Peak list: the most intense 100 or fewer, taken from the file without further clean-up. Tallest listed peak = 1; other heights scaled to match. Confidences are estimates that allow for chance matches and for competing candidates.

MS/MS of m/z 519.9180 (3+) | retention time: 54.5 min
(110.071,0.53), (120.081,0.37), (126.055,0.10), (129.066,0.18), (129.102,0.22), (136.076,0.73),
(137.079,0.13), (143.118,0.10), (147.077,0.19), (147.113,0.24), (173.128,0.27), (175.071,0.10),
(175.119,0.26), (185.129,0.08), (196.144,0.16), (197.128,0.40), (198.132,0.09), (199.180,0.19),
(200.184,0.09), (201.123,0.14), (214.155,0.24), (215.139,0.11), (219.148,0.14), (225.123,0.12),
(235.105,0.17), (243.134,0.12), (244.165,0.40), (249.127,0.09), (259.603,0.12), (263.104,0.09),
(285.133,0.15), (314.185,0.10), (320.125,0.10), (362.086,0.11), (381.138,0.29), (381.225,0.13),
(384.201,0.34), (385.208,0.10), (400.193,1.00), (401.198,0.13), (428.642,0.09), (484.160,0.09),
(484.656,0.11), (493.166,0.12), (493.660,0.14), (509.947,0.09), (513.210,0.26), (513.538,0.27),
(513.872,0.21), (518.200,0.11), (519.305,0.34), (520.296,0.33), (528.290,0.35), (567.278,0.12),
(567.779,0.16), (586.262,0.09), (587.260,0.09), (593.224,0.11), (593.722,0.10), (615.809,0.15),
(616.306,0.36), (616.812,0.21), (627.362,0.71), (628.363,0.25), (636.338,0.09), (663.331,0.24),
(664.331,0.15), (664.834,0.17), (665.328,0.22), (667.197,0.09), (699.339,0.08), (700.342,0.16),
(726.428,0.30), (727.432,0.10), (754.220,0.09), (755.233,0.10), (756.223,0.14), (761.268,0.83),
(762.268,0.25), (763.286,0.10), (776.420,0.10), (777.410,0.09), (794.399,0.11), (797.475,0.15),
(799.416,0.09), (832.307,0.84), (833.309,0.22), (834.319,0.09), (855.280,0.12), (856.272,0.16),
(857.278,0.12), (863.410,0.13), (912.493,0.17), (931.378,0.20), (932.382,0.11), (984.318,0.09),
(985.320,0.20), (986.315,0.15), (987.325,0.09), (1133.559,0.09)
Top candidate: RENPC(+45.99)DAVVFHPK [confident]
Mods: methylthio (MMTS) blocking on C5 | Calculated monoisotopic mass: 1556.7228 Da | Cleavages seen: 10 of 12 | Protein: Porphobilinogen deaminase (Hmbs, P19356) | Location: 116-128 | Observed mass: 1556.732 Da
Marked peaks: 110.071 -> imm H; 120.081 -> imm F; 129.102 -> y1-H2O+; 147.113 -> y1+; 244.165 -> y2+; 249.127 -> b4++; 314.185 -> y5++; 362.086 -> internal PC(+45.99)D; 381.138 -> b6++; 381.225 -> y3+; 384.201 -> internal VFH; 385.208 -> internal DAVV; 400.193 -> b3+; 401.198 -> b3+ isotope; 528.290 -> y4+; 627.362 -> y5+; 628.363 -> y5+ isotope; 726.428 -> y6+; 727.432 -> y6+ isotope; 761.268 -> b6+; 762.268 -> b6+ isotope; 797.475 -> y7+; 832.307 -> b7+; 833.309 -> b7+ isotope; 834.319 -> b7+ 2nd isotope; 912.493 -> y8+; 931.378 -> b8+; 932.382 -> b8+ isotope
Likely co-fragmented peptide: QIESIETSC(+45.99)HGC(+45.99)R (3+), giving 175.119 -> y1+; 518.200 -> y4+; 667.197 -> y5+; 754.220 -> y6+; 984.318 -> y8+

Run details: The specimen is from Rattus norvegicus. Sample details: strain: BXH6 recombinant inbred; material: liver; genotype: wild type. Digested with trypsin. Spectra were recorded on Orbitrap Exploris 480 using HCD fragmentation.